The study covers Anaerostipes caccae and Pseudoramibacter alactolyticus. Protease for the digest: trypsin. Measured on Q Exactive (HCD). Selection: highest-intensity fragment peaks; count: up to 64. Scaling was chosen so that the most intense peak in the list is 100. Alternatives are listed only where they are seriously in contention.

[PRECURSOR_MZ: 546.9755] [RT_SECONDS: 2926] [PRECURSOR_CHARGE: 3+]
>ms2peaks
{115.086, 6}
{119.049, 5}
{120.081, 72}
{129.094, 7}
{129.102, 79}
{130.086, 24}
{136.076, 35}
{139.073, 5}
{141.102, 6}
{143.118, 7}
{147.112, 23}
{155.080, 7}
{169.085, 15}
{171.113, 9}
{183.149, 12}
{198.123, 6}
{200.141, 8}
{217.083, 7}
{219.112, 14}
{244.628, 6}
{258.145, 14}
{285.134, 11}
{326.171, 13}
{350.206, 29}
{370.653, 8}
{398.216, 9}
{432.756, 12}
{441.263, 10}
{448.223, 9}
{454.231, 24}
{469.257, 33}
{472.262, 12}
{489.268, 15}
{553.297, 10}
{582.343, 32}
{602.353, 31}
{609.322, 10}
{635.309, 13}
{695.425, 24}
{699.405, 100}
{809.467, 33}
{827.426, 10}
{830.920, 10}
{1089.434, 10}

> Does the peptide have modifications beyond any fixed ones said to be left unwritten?
Negative.

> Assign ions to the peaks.
y1 +K = 147.112 | y4 +DQV = 489.268 | y5 +L = 602.353 | y6 +P = 699.405 | y6^2+ = 350.206 | b4 = 469.257 | b5 +I = 582.343 | b6 +I = 695.425 | b7 +N = 809.467 | y1-H2O = 129.102 | y1-NH3 = 130.086 | a4 = 441.263 | AF internal = 219.112 | FH internal = 285.134 | PLD internal = 326.171 | PLDQ internal = 454.231 | IINM internal = 472.262 | PLDQV internal = 553.297 | imm F = 120.081

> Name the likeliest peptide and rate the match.
LAFHIINMPLDQVK (confident)